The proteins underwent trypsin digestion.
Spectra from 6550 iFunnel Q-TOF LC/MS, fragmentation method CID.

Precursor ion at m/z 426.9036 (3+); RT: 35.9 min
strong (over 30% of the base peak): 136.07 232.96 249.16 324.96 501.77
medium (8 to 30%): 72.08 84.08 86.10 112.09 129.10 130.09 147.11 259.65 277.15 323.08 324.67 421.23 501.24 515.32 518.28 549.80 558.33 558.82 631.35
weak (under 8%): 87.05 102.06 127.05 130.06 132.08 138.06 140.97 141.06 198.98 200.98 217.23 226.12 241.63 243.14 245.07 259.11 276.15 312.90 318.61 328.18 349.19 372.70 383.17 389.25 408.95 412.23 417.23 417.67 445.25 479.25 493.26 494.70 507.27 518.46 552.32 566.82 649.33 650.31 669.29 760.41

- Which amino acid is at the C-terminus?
  Lysine (K)

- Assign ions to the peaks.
  immonium Y	136.07
y8++	501.77
a2	249.16
immonium L/I	86.10
y1-H2O	129.10
y9++	558.33
precursor-NH3+++	421.23
y4	518.28
y1	147.11
y5	631.35
y9-NH3++	549.80
y4++	259.65
b5++	324.67
y1-NH3	130.09
b8-H2O++	493.26
y2	276.15
b6-NH3++	372.70
y6	760.41

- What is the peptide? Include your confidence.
  YLNKELELEK
Confidence: 0.99

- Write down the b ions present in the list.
  b5.

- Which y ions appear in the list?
  y1, y2, y4, y5, y6, y8 and y9.